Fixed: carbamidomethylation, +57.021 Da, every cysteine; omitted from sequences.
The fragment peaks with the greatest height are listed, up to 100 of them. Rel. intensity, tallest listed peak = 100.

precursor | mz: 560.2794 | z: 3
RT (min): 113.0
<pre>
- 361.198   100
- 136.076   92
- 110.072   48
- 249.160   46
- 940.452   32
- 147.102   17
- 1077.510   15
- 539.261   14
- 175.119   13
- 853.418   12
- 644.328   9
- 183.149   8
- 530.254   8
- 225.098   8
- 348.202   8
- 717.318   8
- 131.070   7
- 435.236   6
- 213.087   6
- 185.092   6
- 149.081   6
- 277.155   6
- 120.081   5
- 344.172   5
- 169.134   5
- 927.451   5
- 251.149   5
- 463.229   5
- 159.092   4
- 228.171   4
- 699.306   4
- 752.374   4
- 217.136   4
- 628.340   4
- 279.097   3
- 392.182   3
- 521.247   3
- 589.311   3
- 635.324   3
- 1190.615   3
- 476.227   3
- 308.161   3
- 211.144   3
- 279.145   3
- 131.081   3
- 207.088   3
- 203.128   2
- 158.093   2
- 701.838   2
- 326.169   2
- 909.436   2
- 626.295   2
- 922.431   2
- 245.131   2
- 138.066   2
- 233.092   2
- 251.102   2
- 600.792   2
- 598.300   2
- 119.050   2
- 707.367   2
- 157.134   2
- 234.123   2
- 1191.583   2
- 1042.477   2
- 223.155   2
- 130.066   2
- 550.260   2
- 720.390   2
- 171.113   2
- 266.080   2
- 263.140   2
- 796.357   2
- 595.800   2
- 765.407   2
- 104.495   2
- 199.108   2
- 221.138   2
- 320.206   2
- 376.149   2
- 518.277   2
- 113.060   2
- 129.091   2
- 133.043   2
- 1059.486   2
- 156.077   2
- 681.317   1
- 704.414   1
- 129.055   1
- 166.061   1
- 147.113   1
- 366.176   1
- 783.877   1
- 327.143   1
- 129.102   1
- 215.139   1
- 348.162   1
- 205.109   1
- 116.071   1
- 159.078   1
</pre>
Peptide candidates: {"LYDPLHSTYLDWR": 0.99}
Modifications: none | Molecular formula: C79H111N19O22 | Calculated mass: 1677.8151 Da | Bond coverage: 11 of 12 | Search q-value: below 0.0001
Ions assigned:
y2 361.198
Imm-Y 136.076
Imm-H 110.072
a2 249.160
y7 940.452
y8 1077.510
y8^2+ 539.261
y1 175.119
y6 853.418
y10^2+ 644.328
internal-PL-CO 183.149
y8-H2O^2+ 530.254
internal-HS 225.098
internal-PLH 348.202
internal-PLHS 435.236
internal-DP 213.087
internal-DP-CO 185.092
b2 277.155
y2-NH3 344.172
b8 927.451
internal-LH 251.149
internal-DPLH 463.229
Imm-W 159.092
y5 752.374
internal-YD 279.097
b3 392.182
y4 589.311
y10-H2O^2+ 635.324
y3 476.227
internal-PL 211.144
internal-HS-H2O 207.088
y1-NH3 158.093
y11^2+ 701.838
internal-DPL 326.169
b8-H2O 909.436
y7-H2O 922.431
internal-YD-CO 251.102
internal-LH-CO 223.155
y9^2+ 595.800
internal-YDP 376.149
y8-H2O 1059.486

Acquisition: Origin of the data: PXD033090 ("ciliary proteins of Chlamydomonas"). This sample is of Chlamydomonas reinhardtii origin. Sample conditions: strain: 21gr (CC-1690, mt+); genotype: wild type; material: cilia. Proteins were subjected to digestion with trypsin. Spectra were acquired by HCD fragmentation; the instrument was Q Exactive HF.